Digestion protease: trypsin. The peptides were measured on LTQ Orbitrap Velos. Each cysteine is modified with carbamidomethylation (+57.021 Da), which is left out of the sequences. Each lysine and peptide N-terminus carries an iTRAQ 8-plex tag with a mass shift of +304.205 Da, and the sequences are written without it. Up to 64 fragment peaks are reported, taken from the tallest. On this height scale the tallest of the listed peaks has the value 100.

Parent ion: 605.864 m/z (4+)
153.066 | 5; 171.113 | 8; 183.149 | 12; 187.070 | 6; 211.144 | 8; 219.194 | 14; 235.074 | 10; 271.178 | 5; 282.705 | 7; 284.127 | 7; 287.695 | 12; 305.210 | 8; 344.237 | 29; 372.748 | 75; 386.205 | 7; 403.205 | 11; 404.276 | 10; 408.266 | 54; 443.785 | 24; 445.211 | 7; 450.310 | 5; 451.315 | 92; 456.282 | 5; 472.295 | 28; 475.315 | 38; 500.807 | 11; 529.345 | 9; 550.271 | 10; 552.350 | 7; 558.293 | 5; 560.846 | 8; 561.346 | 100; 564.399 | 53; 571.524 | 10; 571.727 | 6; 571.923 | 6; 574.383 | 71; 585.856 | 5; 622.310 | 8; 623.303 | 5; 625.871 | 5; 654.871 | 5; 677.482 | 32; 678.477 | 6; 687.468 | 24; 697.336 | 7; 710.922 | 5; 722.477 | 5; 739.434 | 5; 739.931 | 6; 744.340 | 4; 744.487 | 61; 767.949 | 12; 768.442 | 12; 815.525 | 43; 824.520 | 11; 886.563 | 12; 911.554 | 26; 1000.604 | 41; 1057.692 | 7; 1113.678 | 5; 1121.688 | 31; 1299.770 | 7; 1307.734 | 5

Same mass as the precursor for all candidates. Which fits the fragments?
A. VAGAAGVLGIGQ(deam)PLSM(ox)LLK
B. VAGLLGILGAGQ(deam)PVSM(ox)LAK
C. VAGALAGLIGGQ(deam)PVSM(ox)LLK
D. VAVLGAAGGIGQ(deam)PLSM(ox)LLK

VAVLGAAGGIGQ(deam)PLSM(ox)LLK, labeled D. Count of matched b and y ions: 18 for A, 4 for B, 9 for C and 24 for D.

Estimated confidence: 0.90
Runners-up: VAVLGAAGGIGQPLSM(ox)LLK picked at isotope +1, probability 0.10
Annotated peaks for the first candidate: y7^2 (561.35), y1 (451.32), b3 (574.38), b5 (744.49), y2 (564.40), b6 (815.53), b9 (1000.60), b2 (475.32), y3 (677.48), y7 (1121.69), y5 (911.55), b4 (687.47), b7 (886.56), int(PL-CO) (183.15), y12^2 (767.95), y4 (824.52), b1 (404.28), int(SM(ox)) (235.07), y7-CH4SO^2 (529.35), int(PL) (211.14), int(AV) (171.11), cleaved tag (305.21), y7-CH4SO (1057.69), int(PLSM(ox)) (445.21), b12 (1299.77), y7-H2O^2 (552.35), y2^2 (282.71), int(GQ(deam)) (187.07), y11^2 13C (739.93), y5^2 (456.28), int(PLSM(ox)L) (558.29), y8^2 (625.87), b10 (1113.68), y11^2 (739.43), y9 (1307.73), y10^2 (710.92)